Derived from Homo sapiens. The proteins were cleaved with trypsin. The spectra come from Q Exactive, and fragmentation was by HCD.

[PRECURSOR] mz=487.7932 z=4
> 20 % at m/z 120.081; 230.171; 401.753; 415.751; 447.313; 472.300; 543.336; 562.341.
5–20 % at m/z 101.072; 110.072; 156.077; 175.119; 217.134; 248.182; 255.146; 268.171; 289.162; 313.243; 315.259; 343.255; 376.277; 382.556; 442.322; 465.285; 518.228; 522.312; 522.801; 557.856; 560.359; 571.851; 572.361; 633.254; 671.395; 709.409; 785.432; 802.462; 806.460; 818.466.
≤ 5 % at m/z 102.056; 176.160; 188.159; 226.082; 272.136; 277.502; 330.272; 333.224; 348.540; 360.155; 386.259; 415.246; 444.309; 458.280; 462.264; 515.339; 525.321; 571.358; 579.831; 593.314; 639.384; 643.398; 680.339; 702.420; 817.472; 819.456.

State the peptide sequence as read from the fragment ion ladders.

Precursor: m/z 487.7932; charge: 4+; neutral mass: 1947.144 Da.

y series read C-terminus first; origin at water plus a proton (19.018):
y1 376.277: +357.259 = K(+229.16)
y2 447.313: +71.036 = A
y3 562.341: +115.028 = D
y4 709.409: +147.068 = F
y5 806.460: +97.051 = P
Gap from the last y ion to MH+: 1141.69 = unidentified residues

Start at 1.007 (a proton) and follow the b series from the N-terminus:
b1 343.255: +342.248 = L/I with the terminal +229.16
b2 472.300: +129.045 = E
b3 543.336: +71.036 = A
b4 671.395: +128.059 = Q
b5 785.432: +114.037 = N

From b 785.432, y 806.460 and the neutral mass: 357.27 = K(+229.16)

The sequence assigned to this spectrum is [+229.1629]-IEAQNK[+229.1629]PFDAK[+229.1629], and its computed mass is 1947.140 Da. The steps do not tell L from I, so the letters chosen there are not shown by the ladders.

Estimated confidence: 99%
Fragment assignments: {"intact tag": 230.17, "b2": 472.30, "y2": 447.31, "b3": 543.34, "y3": 562.34, "immonium F": 120.08, "y5": 806.46, "b1": 343.26, "y4": 709.41, "y1": 376.28, "b4": 671.40, "b6^2": 571.85, "immonium Q": 101.07, "a1": 315.26, "b5": 785.43, "y7^2": 639.38, "a3": 515.34, "int. PFD": 360.16, "immonium E": 102.06, "b3-H2O": 525.32, "a4": 643.40}